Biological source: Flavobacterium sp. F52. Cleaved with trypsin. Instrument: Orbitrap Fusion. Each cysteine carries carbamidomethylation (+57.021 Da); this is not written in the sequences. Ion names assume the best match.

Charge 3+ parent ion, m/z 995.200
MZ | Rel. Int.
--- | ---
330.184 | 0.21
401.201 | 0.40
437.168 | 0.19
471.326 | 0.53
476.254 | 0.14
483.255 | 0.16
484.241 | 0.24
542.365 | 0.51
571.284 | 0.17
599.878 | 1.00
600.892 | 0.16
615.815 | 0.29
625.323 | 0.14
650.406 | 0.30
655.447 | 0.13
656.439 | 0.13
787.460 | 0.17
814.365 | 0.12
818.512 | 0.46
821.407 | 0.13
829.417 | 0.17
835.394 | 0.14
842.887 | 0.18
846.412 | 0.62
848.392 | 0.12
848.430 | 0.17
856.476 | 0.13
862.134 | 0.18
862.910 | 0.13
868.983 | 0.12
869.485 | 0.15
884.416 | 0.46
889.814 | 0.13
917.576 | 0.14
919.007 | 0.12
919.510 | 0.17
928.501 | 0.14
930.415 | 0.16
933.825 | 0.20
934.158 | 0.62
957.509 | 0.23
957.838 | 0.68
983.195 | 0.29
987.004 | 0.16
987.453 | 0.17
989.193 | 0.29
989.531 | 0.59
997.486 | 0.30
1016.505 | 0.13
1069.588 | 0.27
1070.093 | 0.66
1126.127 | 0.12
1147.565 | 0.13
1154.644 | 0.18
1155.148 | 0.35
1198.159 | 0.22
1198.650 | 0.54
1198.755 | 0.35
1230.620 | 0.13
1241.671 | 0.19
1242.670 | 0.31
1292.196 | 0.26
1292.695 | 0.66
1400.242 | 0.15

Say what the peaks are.
471.326 y_4; 542.365 y_5; 655.447 y_6; 818.512 y_7; 917.576 y_8; 1198.755 y_11; 599.878 y_11^2; 650.406 y_12^2; 919.007 y_17^2; 1069.588 y_20^2; 1126.127 y_21^2; 1154.644 y_22^2; 1198.159 y_23^2; 1241.671 y_24^2; 1292.196 y_25^2; 1400.242 y_27^2; 933.825 y_27^3; 957.509 y_28^3; 401.201 b_4; 846.412 b_9; 1147.565 b_12; 484.241 b_5-H2O; 1230.620 b_13-H2O; 989.193 p-H2O^3; 989.531 p-NH3^3; 437.168 int(TYGD); 919.510 y_17^2 iso1; 934.158 y_27^3 iso1; 957.838 y_28^3 iso1; 1070.093 y_20^2 iso1; 1155.148 y_22^2 iso1; 1292.695 y_25^2 iso1

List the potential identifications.
LAN[+0.9840]TTSSGISTITYGDTTPALVYIAPVKK
Reliability: 90%